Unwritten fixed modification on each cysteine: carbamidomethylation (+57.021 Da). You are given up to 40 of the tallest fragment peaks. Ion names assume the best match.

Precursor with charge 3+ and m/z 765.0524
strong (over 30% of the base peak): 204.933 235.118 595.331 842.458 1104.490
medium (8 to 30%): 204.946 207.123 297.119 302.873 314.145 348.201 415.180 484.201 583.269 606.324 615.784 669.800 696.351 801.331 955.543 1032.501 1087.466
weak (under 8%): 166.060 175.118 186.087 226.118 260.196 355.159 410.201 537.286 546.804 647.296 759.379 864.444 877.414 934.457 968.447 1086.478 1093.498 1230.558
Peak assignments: 186.09 = b2+, 207.12 = internal PH-CO, 226.12 = internal PQ, 235.12 = internal PH, 260.20 = y2+, 297.12 = b3-NH3+, 314.15 = b3+, 348.20 = internal PHL, 355.16 = internal PQE, 410.20 = b4-NH3+, 484.20 = internal PQEE, 546.80 = y9++, 583.27 = internal PQEEV, 595.33 = y10++, 669.80 = b12++, 696.35 = internal PQEEVL, 759.38 = p-NH3+++, 842.46 = y7+, 877.41 = y15++, 955.54 = y8+, 1086.48 = b10-H2O+, 1087.47 = b10-NH3+, 1104.49 = b10+
First choice: QGQIINPSEDPHLPQEEVLK, carrying a sodium ion in place of a proton (+21.982 Da) at an undetermined site - weak
Precursor neutral mass: 2292.135 Da

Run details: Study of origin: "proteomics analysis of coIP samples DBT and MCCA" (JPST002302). Species of origin: Mus musculus. Conditions of this sample: genotype: wild type; treatment: anti-DBT antibody pull-down. Digestion: trypsin. The instrument in this experiment was Q Exactive; ions were fragmented by HCD.